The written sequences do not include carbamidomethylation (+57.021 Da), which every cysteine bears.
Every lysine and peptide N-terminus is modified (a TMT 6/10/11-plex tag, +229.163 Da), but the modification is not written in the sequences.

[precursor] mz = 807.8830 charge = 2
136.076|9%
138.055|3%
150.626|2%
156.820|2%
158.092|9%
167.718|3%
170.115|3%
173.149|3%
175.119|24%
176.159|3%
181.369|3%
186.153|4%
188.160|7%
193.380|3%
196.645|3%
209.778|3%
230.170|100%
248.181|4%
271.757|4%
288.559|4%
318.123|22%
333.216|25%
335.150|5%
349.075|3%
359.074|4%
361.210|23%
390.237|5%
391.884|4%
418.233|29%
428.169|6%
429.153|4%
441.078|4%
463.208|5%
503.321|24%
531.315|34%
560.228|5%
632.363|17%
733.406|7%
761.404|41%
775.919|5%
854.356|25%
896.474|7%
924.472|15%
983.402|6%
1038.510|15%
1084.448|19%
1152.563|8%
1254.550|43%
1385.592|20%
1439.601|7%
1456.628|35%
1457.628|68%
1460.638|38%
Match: MGITEYNNQCR - 99%
PTMs: only the fixed ones; Calculated mass: 1613.7493 Da; Mass error: +1.3 ppm; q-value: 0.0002; Protein match: Isoleucine--tRNA ligase, cytoplasmic (IARS1, P41252); Position in protein: 111-121; Organism: Homo sapiens; Order not fixed by the main ion series: none
Assignments:
ion	m/z
imm. Y	136.076
y1-NH3	158.092
y1	175.119
intact tag	230.170
y2-NH3	318.123
a1	333.216
y2	335.150
b1	361.210
a2	390.237
b2	418.233
y3	463.208
a3	503.321
b3	531.315
y4-NH3	560.228
b4	632.363
a5	733.406
b5	761.404
y6	854.356
a6	896.474
b6	924.472
y7	983.402
b7	1038.510
y8	1084.448
b8	1152.563
y10	1254.550

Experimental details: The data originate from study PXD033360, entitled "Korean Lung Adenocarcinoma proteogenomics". The biological source of the sample is Homo sapiens. The sample: material: lung tissue; clinical group: never-smoker lung adenocarcinoma without EGFR or ALK alteration; extract: tryptic peptides, high-pH reversed-phase fraction, global proteome; fraction: 17. Proteins were proteolysed with trypsin. Tandem mass spectra were obtained on Q Exactive by means of HCD fragmentation.